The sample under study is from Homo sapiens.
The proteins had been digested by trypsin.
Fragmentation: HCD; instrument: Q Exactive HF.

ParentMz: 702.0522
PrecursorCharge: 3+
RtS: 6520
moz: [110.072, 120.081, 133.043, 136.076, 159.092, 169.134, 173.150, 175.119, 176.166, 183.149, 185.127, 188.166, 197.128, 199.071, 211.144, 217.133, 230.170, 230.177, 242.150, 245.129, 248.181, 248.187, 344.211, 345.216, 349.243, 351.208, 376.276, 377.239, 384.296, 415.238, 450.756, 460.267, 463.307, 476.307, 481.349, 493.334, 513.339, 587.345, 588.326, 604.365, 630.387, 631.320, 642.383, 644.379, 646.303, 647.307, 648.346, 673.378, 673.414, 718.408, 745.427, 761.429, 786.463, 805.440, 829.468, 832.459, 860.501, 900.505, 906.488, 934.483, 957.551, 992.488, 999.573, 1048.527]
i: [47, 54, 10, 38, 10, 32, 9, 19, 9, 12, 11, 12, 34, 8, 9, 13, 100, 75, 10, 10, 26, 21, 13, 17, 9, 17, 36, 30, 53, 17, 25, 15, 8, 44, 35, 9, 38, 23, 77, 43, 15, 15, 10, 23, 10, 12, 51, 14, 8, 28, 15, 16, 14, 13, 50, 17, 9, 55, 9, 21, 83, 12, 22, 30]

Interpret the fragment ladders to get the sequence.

A neutral mass of 2103.135 Da follows from the precursor at m/z 702.0522 with charge 3+.

y series (read from the C-terminus; start 19.018, water plus a proton):
y1 175.119: +156.101 = R
y ion 648.346: +473.227 = residues left unassigned
y ion 761.429: +113.083 = L/I
y ion 860.501: +99.072 = V
y ion 957.551: +97.050 = P
Step from the final y ion to the whole peptide (MH+): 1146.59 = residues left unassigned

Beginning at a proton (1.007), read the b ions from the N-terminus:
b1 377.239: +376.232 = F with the terminal +229.16
b2 476.307: +99.068 = V
b3 604.365: +128.058 = Q
b4 718.408: +114.043 = N
b5 805.440: +87.032 = S
b6 934.483: +129.043 = E
b7 1048.527: +114.044 = N

Between the cleavages of b 1048.527 and y 957.551, by the precursor mass: 99.07 = V

Sequence with mass gaps: (tmt)-FVQNSENVPVL[473.227]R. L stands for leucine or isoleucine, which have the same mass.

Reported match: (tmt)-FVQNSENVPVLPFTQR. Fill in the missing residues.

473.227: PFTQ, 473.227 by calculation
The whole peptide comes to 2103.132 Da, against 2103.135 measured.

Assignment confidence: very high, 99%
Fragment assignments:
| m/z | ion |
|---|---|
| 120.081 | imm(F) |
| 175.119 | y1 |
| 230.170 | cleaved tag |
| 349.243 | a1 |
| 377.239 | b1 |
| 476.307 | b2 |
| 587.345 | b3-NH3 |
| 604.365 | b3 |
| 631.320 | y5-NH3 |
| 648.346 | y5 |
| 718.408 | b4 |
| 761.429 | y6 |
| 805.440 | b5 |
| 860.501 | y7 |
| 906.488 | a6 |
| 934.483 | b6 |
| 957.551 | y8 |
| 1048.527 | b7 |